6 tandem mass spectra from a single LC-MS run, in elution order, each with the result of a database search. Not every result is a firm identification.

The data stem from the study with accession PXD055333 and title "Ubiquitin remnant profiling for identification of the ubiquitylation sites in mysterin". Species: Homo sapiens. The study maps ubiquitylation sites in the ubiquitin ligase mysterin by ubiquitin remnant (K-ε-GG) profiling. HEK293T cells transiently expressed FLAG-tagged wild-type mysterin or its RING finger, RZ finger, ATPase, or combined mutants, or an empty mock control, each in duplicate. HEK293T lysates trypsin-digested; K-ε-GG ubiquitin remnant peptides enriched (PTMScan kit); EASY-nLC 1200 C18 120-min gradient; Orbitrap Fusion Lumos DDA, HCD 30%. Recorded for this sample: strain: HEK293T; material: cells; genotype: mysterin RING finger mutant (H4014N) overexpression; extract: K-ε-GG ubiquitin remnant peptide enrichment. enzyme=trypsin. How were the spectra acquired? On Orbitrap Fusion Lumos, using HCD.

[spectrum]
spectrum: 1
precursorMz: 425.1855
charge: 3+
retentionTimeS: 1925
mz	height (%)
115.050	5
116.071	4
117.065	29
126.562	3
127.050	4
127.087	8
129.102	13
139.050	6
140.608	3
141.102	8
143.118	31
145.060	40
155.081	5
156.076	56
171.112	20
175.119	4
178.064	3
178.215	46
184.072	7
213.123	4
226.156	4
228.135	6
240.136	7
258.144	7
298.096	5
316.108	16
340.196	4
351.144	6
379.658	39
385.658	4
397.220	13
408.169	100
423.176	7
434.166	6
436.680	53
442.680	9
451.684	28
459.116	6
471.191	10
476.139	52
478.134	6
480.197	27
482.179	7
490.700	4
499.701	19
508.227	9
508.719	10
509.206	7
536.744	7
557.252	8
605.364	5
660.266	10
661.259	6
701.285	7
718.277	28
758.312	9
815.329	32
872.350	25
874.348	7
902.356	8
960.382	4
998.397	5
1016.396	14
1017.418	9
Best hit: SGLGSGPK[GG]C[Carbamidomethyl]C[Carbamidomethyl]H
P(correct): 0.99
Modifications: a diglycine remnant of ubiquitin on K8, carbamidomethylation on C9 and carbamidomethylation on C10
Precursor mass error: +0.6 ppm
Observed mass: 1272.535 Da
Fragment ions: 117.065 -> a2, 127.050 -> b2-H2O, 127.087 -> GP-CO internal, 143.118 -> GL-CO internal, 145.060 -> b2, 155.081 -> GP internal, 156.076 -> y1, 171.112 -> GL internal, 228.135 -> GLG internal, 240.136 -> b3-H2O, 258.144 -> b3, 298.096 -> y2-H2O, 316.108 -> y2, 340.196 -> PK[GG] internal, 397.220 -> GPK[GG] internal, 408.169 -> y5++, 436.680 -> y6++, 471.191 -> y7-H2O++, 476.139 -> y3, 480.197 -> y7++, 499.701 -> y8-H2O++, 557.252 -> GPK[GG]C[Carbamidomethyl] internal, 718.277 -> y4, 815.329 -> y5, 872.350 -> y6, 998.397 -> y8-H2O, 1016.396 -> y8

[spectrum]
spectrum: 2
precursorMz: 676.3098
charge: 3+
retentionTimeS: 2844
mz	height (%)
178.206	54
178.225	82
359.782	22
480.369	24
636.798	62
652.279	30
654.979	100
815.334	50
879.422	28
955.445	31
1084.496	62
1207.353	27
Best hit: [Acetyl]-SNPRSLEEEKYDM[Oxidation]SGAR
P(correct): 0.90
Modifications: acetylation on the N-terminus and oxidation on M13
Precursor mass error: +0.7 ppm
Observed mass: 2025.908 Da
Fragment ions: 652.279 -> y6, 654.979 -> parent-CH4SO+++, 815.334 -> y7, 955.445 -> b8, 1084.496 -> b9

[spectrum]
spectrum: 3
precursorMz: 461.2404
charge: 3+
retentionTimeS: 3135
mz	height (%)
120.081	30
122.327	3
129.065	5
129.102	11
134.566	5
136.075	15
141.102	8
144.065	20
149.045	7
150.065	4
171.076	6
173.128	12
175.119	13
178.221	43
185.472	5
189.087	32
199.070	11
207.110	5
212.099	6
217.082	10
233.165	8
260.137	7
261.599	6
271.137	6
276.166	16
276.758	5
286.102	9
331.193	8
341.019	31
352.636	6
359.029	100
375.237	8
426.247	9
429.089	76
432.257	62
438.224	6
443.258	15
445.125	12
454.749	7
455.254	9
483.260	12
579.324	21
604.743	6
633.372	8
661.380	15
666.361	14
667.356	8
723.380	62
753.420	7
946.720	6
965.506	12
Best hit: DTSLK[GG]GSFGVTR
P(correct): 0.99
Modifications: a diglycine remnant of ubiquitin on K5
Precursor mass error: -0.3 ppm
Observed mass: 1380.699 Da
Fragment ions: 120.081 -> imm(F), 175.119 -> y1, 189.087 -> a2, 199.070 -> b2-H2O, 217.082 -> b2, 276.166 -> y2, 286.102 -> b3-H2O, 375.237 -> y3, 432.257 -> y4, 443.258 -> SLK[GG] internal, 483.260 -> y8++, 579.324 -> y5, 666.361 -> y6, 723.380 -> y7, 965.506 -> y8

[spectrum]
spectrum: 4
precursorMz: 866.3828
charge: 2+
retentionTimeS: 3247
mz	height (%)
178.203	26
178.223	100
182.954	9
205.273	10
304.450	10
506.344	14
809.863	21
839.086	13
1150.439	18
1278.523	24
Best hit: NPK[GG]QSNSYDMFMR
P(correct): 0.60
Lower-ranked matches: another sequence or form (0.40)
Observed mass: 1730.751 Da
Fragment ions: 1278.523 -> y10

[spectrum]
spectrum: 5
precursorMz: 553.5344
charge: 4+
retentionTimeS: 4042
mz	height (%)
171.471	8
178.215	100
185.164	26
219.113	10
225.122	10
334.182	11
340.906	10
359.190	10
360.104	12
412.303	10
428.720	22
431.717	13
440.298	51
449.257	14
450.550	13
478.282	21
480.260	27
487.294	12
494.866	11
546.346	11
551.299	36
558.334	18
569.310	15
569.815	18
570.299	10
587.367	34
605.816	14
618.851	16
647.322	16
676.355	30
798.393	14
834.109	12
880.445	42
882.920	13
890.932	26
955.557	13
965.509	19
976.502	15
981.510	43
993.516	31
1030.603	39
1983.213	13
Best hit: RIGIFGQDEDVTSK[GG]AFTGR
P(correct): 0.90
Modifications: a diglycine remnant of ubiquitin on K14
Precursor mass error: +0.2 ppm
Observed mass: 2210.108 Da
Fragment ions: 360.104 -> DED internal, 412.303 -> a4, 440.298 -> b4, 480.260 -> y4, 551.299 -> y5, 587.367 -> b5, 981.510 -> y8

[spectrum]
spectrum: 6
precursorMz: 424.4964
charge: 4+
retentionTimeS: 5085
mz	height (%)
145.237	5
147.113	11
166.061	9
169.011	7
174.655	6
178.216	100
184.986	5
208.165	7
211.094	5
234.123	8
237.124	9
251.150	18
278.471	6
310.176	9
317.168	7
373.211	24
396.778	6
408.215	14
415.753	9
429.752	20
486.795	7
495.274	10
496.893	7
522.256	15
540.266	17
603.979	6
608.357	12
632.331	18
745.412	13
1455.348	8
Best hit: IHPFHILIALETYK
P(correct): 0.99
Modifications: none
Precursor mass error: +0.5 ppm
Observed mass: 1693.956 Da
Fragment ions: 147.113 -> y1, 251.150 -> b2, 310.176 -> y2, 373.211 -> b6++, 429.752 -> b7++, 495.274 -> b4, 522.256 -> y4-H2O, 540.266 -> y4, 608.357 -> PFHIL internal, 632.331 -> b5, 745.412 -> b6